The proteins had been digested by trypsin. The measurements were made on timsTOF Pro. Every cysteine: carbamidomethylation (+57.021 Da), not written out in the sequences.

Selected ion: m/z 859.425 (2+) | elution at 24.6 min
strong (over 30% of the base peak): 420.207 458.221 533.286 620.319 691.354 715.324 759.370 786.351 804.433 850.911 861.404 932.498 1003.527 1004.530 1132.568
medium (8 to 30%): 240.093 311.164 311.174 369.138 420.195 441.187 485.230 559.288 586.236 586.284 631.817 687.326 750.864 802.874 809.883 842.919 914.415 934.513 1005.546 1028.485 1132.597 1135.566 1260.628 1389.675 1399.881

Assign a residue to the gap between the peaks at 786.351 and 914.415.
Between the peaks lies a gap of 128.064, matching glutamine (Q), for which the residue mass is 128.059.

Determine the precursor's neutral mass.
The value is 1716.835 Da, the product of (m/z − 1.00728) and 2.

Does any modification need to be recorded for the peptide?
No, there is none to report.

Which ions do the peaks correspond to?
mz,ion
420.207,y4
533.286,y5 +L
620.319,y6 +S
691.354,y7 +A
804.433,y8 +L
932.498,y9 +Q
1003.527,y10 +A
1132.597,y11 +E
1260.628,y12 +Q
1389.675,y13 +E
759.370,y14(2+) +Q
809.883,y15(2+) +T
458.221,b4
586.284,b5 +Q
715.324,b6 +E
786.351,b7 +A
914.415,b8 +Q
750.864,y14-17(2+)
311.174,b3-18
441.187,b4-17
687.326,a6
850.911,precursor-17(2+)
1004.530,y10+i

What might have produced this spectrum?
VTQEQEAQLASLDASK - secure, 99%